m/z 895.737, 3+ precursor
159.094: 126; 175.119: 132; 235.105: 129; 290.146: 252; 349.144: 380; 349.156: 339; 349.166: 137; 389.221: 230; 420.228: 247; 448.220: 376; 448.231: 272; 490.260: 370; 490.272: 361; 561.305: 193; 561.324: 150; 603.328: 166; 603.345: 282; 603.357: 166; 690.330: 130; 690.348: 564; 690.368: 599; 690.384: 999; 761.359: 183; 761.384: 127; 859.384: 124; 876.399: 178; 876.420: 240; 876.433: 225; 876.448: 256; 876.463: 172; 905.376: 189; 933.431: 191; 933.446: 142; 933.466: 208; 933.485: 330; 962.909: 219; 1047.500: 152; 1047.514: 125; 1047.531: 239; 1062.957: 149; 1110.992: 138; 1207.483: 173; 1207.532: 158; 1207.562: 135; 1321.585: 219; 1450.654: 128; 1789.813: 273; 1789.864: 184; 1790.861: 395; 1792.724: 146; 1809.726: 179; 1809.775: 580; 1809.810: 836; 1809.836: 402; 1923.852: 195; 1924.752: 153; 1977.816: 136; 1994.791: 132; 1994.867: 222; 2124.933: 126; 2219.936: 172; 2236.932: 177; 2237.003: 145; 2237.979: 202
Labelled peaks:
| m/z | ion |
|---|---|
| 175.12 | y(1) |
| 290.15 | y(2) |
| 389.22 | y(3) |
| 490.26 | y(4) |
| 603.35 | y(5) |
| 690.38 | y(6) |
| 876.46 | y(7) |
| 933.49 | y(8) |
| 1047.51 | y(9) |
| 1207.56 | y(10) |
| 1321.59 | y(11) |
| 1450.65 | y(12) |
| 1809.78 | y(15) |
| 962.91 | y(16)^2 |
| 2124.93 | y(18) |
| 1062.96 | y(18)^2 |
| 2237.98 | y(19) |
| 235.11 | b(2) |
| 349.16 | b(3) |
| 448.22 | b(4) |
| 561.31 | b(5) |
| 690.35 | b(6) |
| 761.38 | b(7) |
| 876.42 | b(8) |
| 1809.73 | b(16) |
| 2219.94 | y(19)-H2O |
| 1110.99 | y(19)-NH3^2 |
| 859.38 | b(8)-NH3 |
| 1792.72 | b(16)-NH3 |
| 1977.82 | b(17)-H2O |
| 420.23 | a(4) |
| 159.09 | W immonium |
Possible identities:
* AYNVLEADPDFENC[Carbamidomethyl]NGWSLTVDR, probability 0.99
Mods: carbamidomethylation on C14
Cleavages seen: 19 of 22
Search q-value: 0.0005
Measured neutral mass: 2684.189 Da

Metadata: organism=Gossypium hirsutum. The sample: material: cottonseed meal protein isolate; treatment: gossypol removal (phosphoric acid in ethanol). Protease used: trypsin. Instrument for these spectra: TripleTOF 6600.